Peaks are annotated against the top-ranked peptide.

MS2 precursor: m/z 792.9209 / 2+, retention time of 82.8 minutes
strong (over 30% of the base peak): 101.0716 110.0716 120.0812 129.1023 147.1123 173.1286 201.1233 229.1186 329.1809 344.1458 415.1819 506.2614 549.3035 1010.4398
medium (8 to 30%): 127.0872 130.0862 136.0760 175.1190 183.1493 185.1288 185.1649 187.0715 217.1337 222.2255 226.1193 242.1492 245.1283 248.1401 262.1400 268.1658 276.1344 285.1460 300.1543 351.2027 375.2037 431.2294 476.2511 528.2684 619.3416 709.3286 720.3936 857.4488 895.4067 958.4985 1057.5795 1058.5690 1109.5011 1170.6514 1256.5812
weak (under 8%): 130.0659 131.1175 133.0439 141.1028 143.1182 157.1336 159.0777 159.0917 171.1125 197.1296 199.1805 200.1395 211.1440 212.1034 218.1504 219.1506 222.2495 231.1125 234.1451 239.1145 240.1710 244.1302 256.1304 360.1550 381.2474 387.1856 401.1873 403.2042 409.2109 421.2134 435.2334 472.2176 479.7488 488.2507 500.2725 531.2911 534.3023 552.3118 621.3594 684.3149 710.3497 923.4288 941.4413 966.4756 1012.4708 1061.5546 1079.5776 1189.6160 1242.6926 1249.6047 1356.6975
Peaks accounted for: 147.1123: y1 +K, 262.1400: y2 +D, 409.2109: y3 +F, 506.2614: y4 +P, 619.3416: y5 +L, 720.3936: y6 +T, 857.4488: y7 +H, 958.4985: y8 +T, 479.7488: y8²⁺, 1057.5795: y9 +V, 1170.6514: y10 +L, 621.3594: y11²⁺ +A, 1356.6975: y12 +D, 229.1186: b2 +N[Deamidated]L, 344.1458: b3 +D, 415.1819: b4 +A, 528.2684: b5 +L, 966.4756: b9, 1079.5776: b10 +L, 129.1023: y1-H2O, 130.0862: y1-NH3, 244.1302: y2-H2O, 488.2507: y4-H2O, 1061.5546: b10-H2O, 531.2911: b10-H2O²⁺, 201.1233: a2, 387.1856: a4, 500.2725: a5, 157.1336: int(AL-CO), 159.0777: int(DA-CO), 183.1493: int(LP-CO), 185.1288: int(AL), 187.0715: int(DA), 211.1440: int(LP), 217.1337: int(PF-CO), 239.1145: int(TH), 245.1283: int(PF), 300.1543: int(LDA), 360.1550: int(PFD), 110.0716: imm(H), 120.0812: imm(F)
Leading candidate: N[Deamidated]LDALVTHTLPFDK (prob. 99%)
Modified residues: deamidation on N1
Molecular formula: C72H113N17O23
Monoisotopic mass: 1583.8195 Da
Backbone bonds with an ion: 12 of 13
From protein: All-trans-retinol dehydrogenase [NAD(+)] ADH4 (ADH4, P08319)
Species: Homo sapiens
Neutral mass: 1583.827 Da

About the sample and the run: Species sampled: Homo sapiens. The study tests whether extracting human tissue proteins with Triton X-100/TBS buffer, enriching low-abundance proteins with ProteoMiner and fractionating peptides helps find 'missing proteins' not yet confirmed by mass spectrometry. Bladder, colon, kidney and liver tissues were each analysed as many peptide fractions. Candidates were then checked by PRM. Sample conditions: material: liver tissue; method: LC-MS/MS, Q Exactive HF. Fragmentation = HCD.